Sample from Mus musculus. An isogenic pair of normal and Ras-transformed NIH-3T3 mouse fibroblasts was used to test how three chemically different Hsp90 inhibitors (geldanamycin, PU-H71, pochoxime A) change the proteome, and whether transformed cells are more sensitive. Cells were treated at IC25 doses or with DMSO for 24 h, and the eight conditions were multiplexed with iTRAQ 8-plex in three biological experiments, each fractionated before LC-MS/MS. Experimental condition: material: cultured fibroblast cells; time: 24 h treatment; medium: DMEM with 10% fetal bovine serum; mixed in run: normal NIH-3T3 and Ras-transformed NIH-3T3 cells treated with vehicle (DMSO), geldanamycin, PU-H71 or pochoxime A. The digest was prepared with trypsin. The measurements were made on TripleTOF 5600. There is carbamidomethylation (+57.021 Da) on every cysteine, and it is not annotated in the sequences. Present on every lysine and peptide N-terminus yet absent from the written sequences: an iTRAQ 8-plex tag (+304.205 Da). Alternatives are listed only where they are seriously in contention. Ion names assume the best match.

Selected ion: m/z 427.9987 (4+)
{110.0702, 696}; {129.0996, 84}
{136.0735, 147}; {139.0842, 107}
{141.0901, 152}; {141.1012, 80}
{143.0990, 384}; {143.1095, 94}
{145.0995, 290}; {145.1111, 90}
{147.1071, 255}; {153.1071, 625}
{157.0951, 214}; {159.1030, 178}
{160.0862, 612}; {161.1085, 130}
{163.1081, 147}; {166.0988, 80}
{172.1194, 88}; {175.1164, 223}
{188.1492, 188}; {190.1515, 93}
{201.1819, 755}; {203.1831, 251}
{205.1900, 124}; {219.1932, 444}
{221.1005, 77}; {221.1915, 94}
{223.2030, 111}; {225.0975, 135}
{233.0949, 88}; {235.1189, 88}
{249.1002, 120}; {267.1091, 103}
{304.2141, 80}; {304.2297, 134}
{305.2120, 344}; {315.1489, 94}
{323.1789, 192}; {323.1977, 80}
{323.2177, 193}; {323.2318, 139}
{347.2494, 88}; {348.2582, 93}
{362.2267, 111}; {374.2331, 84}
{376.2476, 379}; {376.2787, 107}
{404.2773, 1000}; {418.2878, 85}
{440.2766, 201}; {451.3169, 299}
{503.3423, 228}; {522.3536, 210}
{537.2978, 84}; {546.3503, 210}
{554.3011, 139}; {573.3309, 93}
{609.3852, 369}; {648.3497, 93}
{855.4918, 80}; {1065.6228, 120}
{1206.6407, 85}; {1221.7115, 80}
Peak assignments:
  451.3169 y1 +K
  522.3536 y2 +A
  609.3852 y3 +S
  1206.6407 y8
  404.2773 b1 +V
  503.3423 b2 +V
  110.0702 imm. H
  305.2120 whole tag
Sequences that fit:
  VVVTMEHSAK (99%)
Modifications: only the fixed ones | Monoisotopic mass: 1707.9803 Da | Precursor error: -8.5 ppm | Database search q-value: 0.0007 | Protein match: Succinyl-CoA:3-ketoacid coenzyme A transferase 1, mitochondrial (Oxct1, Q9D0K2) | Protein positions: 437-446 | Species: Mus musculus | Neutral mass: 1707.966 Da | Residues whose order the peaks leave open: V3-H7